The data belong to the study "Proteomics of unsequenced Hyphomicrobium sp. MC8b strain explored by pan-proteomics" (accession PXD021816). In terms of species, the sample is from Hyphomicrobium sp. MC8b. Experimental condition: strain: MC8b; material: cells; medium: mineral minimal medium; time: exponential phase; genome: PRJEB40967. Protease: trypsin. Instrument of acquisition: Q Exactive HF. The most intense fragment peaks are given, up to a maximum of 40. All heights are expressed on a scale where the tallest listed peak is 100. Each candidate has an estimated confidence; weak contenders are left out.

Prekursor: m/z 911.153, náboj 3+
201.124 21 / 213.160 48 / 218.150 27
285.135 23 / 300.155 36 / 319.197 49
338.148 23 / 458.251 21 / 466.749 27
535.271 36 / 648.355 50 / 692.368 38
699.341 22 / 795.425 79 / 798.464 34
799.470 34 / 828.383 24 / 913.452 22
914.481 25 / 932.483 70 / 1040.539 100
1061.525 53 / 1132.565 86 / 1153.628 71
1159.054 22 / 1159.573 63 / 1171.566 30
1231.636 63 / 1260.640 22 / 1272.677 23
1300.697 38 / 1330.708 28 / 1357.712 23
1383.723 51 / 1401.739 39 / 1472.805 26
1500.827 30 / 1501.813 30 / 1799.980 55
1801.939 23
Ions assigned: 218.150 y_2+, 319.197 y_3+, 535.271 y_5+, 648.355 y_6+, 795.425 y_7+, 932.483 y_8+, 466.749 y_8++, 1061.525 y_9+, 1132.565 y_10+, 1231.636 y_11+, 1330.708 y_12+, 213.160 b_2+, 1040.539 b_9+, 1153.628 b_10+, 1300.697 b_11+, 1401.739 b_12+, 1500.827 b_13+, 1799.980 b_16+, 201.124 y_2-NH3+, 914.481 y_8-H2O+, 1383.723 b_12-H2O+, 692.368 b_12-H2O++, 1472.805 a_13+, 285.135 internal-HF, 300.155 internal-Q[+0.9840]GL, 338.148 internal-AEH
Best candidate: IVQ[+0.9840]GLQREDLFTVVAEHFLTDTAK
Confidence: 0.50
Runners-up: IVQGLQ[+0.9840]REDLFTVVAEHFLTDTAK - 0.45
Positional isomers that this scan does not fully resolve.